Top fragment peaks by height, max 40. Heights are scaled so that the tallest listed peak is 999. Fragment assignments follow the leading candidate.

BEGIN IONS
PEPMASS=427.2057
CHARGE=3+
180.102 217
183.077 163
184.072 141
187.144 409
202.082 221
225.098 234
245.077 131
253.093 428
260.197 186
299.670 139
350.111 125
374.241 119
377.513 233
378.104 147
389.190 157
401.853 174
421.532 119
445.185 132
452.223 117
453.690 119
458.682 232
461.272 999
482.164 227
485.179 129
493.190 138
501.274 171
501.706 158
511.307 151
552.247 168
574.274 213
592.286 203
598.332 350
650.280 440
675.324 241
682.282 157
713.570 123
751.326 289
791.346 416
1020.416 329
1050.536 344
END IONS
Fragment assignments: 260.197 (y2), 374.241 (y3), 461.272 (y4), 598.332 (y5), 299.670 (y5^2+), 1050.536 (y9), 389.190 (y10^3+), 184.072 (b3^2+), 482.164 (b4), 682.282 (b6), 453.690 (b8^2+), 1020.416 (b9), 574.274 (y10-18^2+), 350.111 (b3-17), 501.706 (b9-18^2+), 202.082 (a2), 421.532 (prec-17^3+), 225.098 (int. SH), 253.093 (int. DH), 452.223 (int. HSNL)
ID: NDHDLSHSNLK
Probability: 0.99
Elemental formula: C52H82N18O20 | Theoretical neutral mass: 1278.5953 Da | Precursor mass error: -0.0 ppm | Cleavages seen: 8 of 10 | From protein: Coatomer subunit delta (RET2, P43621) | Taxon: Saccharomyces cerevisiae | Peptide ends: one end was not made by the enzyme

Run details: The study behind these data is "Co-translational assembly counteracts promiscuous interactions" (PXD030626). Sample organism: Saccharomyces cerevisiae. The digest was prepared with trypsin. Instrument = Orbitrap Fusion Lumos. Note that fragments of known charge are reported as if singly charged.